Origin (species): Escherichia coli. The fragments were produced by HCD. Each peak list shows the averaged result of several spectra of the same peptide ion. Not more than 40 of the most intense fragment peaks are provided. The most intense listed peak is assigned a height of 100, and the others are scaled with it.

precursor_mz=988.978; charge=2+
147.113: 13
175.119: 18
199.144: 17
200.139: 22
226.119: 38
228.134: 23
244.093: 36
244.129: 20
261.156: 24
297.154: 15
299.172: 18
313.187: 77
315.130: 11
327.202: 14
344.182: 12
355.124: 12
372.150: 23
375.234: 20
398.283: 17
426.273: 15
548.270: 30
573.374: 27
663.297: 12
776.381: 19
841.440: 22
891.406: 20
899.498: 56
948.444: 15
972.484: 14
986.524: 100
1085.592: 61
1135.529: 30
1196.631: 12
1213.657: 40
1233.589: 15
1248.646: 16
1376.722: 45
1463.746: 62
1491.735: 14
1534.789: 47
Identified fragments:
- y1, 147.113
- y2, 261.156
- y5, 548.270
- y6, 663.297
- y7, 776.381
- y8, 891.406
- y10, 1135.529
- y12, 1376.722
- y13, 1491.735
- y2-NH3, 244.129
- b4-H2O, 355.124
Shortlist:
1. DQ(deam)AGIDKIMIDLDGTENK (95%)
Modified residues: deamidation on Q2
Formula: C82H137N21O33S
Monoisotopic mass: 1975.9408 Da
Source protein: Enolase (eno, P0A6P9)
Order not fixed by the main ion series: D1-I5, K7-I8, M9-I10, G14-E16